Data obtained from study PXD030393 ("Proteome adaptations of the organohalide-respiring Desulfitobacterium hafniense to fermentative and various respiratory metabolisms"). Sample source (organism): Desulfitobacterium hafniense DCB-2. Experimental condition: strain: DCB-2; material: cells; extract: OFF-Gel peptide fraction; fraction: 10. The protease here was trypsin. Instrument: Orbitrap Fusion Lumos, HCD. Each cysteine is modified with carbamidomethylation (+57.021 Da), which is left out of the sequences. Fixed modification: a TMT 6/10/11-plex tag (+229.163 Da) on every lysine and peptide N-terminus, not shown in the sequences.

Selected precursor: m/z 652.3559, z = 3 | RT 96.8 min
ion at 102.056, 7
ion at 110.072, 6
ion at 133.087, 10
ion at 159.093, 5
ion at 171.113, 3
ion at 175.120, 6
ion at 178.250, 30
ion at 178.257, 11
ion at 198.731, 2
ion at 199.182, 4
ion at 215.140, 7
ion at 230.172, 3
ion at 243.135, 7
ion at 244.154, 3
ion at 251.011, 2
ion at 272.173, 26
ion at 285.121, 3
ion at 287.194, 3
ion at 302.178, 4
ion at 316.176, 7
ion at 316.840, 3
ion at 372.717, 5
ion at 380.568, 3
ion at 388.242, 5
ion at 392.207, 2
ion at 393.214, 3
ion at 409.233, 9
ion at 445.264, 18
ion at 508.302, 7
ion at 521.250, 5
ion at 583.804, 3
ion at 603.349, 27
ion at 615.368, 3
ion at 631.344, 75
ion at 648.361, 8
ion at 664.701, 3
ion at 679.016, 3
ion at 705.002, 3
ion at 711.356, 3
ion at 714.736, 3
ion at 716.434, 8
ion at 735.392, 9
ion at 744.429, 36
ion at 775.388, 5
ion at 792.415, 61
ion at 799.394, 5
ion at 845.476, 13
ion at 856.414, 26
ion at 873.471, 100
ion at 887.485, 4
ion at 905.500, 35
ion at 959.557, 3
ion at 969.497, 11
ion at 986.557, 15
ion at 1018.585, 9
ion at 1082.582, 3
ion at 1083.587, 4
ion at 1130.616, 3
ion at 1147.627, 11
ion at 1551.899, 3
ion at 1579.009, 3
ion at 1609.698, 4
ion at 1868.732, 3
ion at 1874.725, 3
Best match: GTGWIEILGSGM(ox)VHPR, 99%
Modifications: oxidation on M12 | Chemical formula: C84[13C]4H140N23[15N]O24S | Calculated monoisotopic mass: 1954.0298 Da | Precursor mass error: +8.2 ppm | Intensity explained: 79% | Protein's organism: Desulfitobacterium hafniense
Matched peaks: y1+ 175.120 | y2+ 272.173 | y3+ 409.233 | y4+ 508.302 | y7+ 799.394 | y8+ 856.414 | y9+ 969.497 | y10+ 1082.582 | b1+ 287.194 | b2+ 388.242 | b3+ 445.264 | b4+ 631.344 | b5+ 744.429 | b6+ 873.471 | b7+ 986.557 | y3-NH3+ 392.207 | y6-CH4SO+ 648.361 | y7-CH4SO+ 735.392 | y8-CH4SO+ 792.415 | y9-CH4SO+ 905.500 | y10-CH4SO+ 1018.585 | y11-CH4SO+ 1147.627 | a4+ 603.349 | a5+ 716.434 | a6+ 845.476 | internal LG 171.113 | internal IE-CO 215.140 | internal IE 243.135 | imm(E) 102.056 | imm(H) 110.072 | imm(W) 159.093 | intact tag 230.172 | y10+ isotope 1083.587